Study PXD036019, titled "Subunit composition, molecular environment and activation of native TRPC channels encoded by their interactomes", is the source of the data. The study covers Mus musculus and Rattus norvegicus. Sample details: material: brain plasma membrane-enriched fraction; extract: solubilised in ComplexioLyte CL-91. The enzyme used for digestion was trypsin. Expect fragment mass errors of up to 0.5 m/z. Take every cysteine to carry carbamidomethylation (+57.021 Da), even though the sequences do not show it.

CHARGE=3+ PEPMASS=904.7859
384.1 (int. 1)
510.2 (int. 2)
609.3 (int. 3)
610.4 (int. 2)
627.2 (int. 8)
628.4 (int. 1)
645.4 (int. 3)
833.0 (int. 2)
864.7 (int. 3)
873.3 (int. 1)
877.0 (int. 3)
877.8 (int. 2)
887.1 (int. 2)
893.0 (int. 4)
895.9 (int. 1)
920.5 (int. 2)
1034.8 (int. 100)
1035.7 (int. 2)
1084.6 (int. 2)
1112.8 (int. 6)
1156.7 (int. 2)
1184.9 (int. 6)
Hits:
1) ESQGSGVPMSGPNLSTTRPIQQDLGR (tentative, 60%)
Peak labels:
627.2: b7-H2O
628.4: b7-H2O 13C
645.4: b7
833.0: y24+++
877.0: y16++
1034.8: y19++
1112.8: y21++